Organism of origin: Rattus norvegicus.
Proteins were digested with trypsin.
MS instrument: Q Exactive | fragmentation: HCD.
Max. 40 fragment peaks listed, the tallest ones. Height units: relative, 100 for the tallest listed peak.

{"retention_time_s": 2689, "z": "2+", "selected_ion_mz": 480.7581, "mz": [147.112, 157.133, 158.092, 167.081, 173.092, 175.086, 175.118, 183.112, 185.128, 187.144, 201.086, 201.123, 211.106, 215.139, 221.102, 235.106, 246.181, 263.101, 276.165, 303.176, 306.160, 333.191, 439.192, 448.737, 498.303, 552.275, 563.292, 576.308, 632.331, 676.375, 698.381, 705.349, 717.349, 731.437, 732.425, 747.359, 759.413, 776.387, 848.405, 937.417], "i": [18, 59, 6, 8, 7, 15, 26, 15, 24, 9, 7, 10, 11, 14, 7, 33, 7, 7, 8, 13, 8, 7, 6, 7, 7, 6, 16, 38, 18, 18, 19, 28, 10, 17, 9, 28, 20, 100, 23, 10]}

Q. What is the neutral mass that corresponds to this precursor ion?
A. 959.502 Da, i.e. (m/z − 1.00728) × 2.

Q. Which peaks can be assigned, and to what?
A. 175.118: y1, 576.308: y5, 705.349: y6, 776.387: y7, 185.128: b2, 158.092: y1-NH3, 157.133: a2, 173.092: internal AE-CO, 183.112: internal SL-H2O, 201.086: internal AE, 201.123: internal SL

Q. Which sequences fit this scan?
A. AIAESLNSR
Est. probability: 0.95

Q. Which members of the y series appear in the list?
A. y1, y5, y6 and y7.